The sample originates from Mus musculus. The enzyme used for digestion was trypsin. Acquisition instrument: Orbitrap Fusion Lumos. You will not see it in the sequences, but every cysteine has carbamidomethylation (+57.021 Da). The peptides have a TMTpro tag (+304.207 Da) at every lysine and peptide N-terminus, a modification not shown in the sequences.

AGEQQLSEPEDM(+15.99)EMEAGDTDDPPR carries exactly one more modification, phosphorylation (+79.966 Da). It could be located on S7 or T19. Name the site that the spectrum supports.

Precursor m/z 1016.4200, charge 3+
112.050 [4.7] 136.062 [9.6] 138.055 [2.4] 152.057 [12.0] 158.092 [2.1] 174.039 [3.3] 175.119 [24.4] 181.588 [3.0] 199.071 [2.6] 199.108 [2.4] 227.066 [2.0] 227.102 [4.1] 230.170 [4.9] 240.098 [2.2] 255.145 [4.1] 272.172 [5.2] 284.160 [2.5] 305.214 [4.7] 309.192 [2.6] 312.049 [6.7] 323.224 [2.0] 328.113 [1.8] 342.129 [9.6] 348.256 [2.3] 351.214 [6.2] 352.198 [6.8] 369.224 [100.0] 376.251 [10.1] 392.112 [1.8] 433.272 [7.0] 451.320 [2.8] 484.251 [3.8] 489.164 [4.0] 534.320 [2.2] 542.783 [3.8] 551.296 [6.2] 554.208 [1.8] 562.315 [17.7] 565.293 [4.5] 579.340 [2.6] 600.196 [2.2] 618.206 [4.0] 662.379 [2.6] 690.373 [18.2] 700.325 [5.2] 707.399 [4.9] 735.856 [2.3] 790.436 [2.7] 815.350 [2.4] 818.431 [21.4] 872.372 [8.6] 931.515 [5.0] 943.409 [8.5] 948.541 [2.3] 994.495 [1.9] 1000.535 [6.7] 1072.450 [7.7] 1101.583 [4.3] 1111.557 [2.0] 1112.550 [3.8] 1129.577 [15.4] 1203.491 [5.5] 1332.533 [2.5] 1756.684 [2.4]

Take y8 at 872.372, y9 at 943.409 and y10 at 1072.450: this evidence fits S7 and not T19. The location is S7: AGEQQLS(+79.97)EPEDM(+15.99)EMEAGDTDDPPR.

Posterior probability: 99%
Labelled peaks: y1-NH3 = 158.092 | y1 = 175.119 | internal EP-CO = 199.108 | internal EP = 227.102 | y2-NH3 = 255.145 | y2 = 272.172 | whole tag = 305.214 | internal DDP = 328.113 | internal PED = 342.129 | a1 = 348.256 | y3-H2O = 351.214 | y3-NH3 = 352.198 | y3 = 369.224 | b1 = 376.251 | internal EDM(+15.99) = 392.112 | b2 = 433.272 | y4 = 484.251 | internal PEDM(+15.99) = 489.164 | a3 = 534.320 | b3 = 562.315 | internal PEDM(+15.99)E = 618.206 | a4 = 662.379 | b4 = 690.373 | y6 = 700.325 | a5 = 790.436 | y7 = 815.350 | b5 = 818.431 | y8 = 872.372 | b6 = 931.515 | y9 = 943.409 | b7-H3PO4 = 1000.535 | y10 = 1072.450 | b8-H3PO4 = 1129.577 | y11 = 1203.491 | y12 = 1332.533 | y16-CH4SO = 1756.684